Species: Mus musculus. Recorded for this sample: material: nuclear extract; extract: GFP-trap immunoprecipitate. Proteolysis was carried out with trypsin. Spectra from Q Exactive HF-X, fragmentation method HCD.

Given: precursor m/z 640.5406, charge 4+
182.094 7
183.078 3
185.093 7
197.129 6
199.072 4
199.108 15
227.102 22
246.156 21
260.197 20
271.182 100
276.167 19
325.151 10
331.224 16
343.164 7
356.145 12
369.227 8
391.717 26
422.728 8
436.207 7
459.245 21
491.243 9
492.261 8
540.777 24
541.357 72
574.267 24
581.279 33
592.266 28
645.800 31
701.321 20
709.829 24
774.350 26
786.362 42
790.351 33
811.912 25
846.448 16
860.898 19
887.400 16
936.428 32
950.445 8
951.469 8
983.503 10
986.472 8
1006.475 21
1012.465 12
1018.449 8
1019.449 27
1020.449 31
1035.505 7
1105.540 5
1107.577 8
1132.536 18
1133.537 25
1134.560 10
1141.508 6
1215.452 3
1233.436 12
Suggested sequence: AKEQEAEPEEQEEDSSSDPRLR
Reliability: probable, 90%
Other candidates: none
Elemental formula: C102H163N31O46
Monoisotopic mass: 2558.1368 Da
Error: -1.4 ppm
Intensity explained: 40%
Bond coverage: 7 of 21
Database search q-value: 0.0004
Species: Mus musculus
Measured neutral mass: 2558.133 Da
Peaks accounted for:
ion	m/z
y4	541.357
y4^2+	271.182
y8^2+	459.245
y10^2+	581.279
y11^2+	645.800
y12^2+	709.829
y13^2+	774.350
y15^2+	887.400
b7	786.362
b9	1012.465
b10	1141.508
y12-NH3^2+	701.321
int. EPE	356.145